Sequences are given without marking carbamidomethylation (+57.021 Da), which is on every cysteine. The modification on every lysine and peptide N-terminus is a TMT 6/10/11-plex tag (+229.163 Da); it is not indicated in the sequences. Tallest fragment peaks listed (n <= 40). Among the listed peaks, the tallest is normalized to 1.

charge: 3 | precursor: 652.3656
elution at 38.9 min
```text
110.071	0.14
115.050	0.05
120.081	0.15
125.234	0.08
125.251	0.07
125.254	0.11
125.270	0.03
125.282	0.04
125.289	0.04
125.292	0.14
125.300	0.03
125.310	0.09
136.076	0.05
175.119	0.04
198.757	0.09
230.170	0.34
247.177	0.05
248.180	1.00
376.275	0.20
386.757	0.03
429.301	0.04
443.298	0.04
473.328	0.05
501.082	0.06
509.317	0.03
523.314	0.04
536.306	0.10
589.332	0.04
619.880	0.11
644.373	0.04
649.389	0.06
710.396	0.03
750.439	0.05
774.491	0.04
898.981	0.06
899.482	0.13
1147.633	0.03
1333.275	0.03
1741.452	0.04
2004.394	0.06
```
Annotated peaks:
376.275	y_1
536.306	y_2
649.389	y_3
750.439	y_4
386.757	b_3^2
443.298	b_4^2
523.314	b_5^2
710.396	b_8^2
230.170	whole tag
Rank 1: KQGLCCTLCK
Conf.: high
Elemental formula: C74[13C]12H150N19[15N]3O22S3; Calculated mass: 1954.0771 Da; Explained intensity: 23%; Bond coverage: 7 of 9; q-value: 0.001; Protein match: Diacylglycerol kinase (LOC115533407, A0A8C5FNX3); Residues: 384-393; Organism: Gadus morhua; Precursor neutral mass: 1954.075 Da

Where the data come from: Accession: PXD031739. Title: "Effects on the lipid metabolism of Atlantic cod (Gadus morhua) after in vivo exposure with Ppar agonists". The sample derives from Gadus morhua. Recorded for this sample: material: liver. The protein sample was treated with trypsin for digestion. The spectra come from Q Exactive, and fragmentation was by HCD.